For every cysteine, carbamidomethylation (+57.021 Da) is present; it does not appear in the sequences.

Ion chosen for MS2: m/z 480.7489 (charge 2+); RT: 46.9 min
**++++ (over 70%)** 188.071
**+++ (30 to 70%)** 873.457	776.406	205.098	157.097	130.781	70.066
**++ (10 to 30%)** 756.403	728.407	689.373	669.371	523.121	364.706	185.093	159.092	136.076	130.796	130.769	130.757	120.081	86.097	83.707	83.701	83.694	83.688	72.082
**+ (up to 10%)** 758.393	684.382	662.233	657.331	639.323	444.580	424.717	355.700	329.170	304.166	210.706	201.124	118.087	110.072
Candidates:
* SPSGRATVW (0.99)
PTMs: none
Elemental formula: C42H65N13O13
Protein match: Protein transport protein Sec31A (SEC31A, O94979)
Species: Homo sapiens
Neutral mass: 959.483 Da
Residues whose order the peaks leave open: G4-T7
Annotated peaks:
y1 205.098
y8 873.457
immonium P 70.066
y7 776.406
a2 157.097
immonium V 72.082
b2 185.093
immonium W 159.092
b8 756.403
a8 728.407
y6 689.373
int. TV 201.124
b7-H2O 639.323
b7 657.331
b7^2 329.170
y2 304.166
y7-H2O 758.393

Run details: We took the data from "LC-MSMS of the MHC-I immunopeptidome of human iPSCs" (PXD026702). The sample material stems from Homo sapiens. Keep in mind that nobody digested this sample with a protease before measuring it. The mass spectrometer used for acquisition was Q Exactive HF.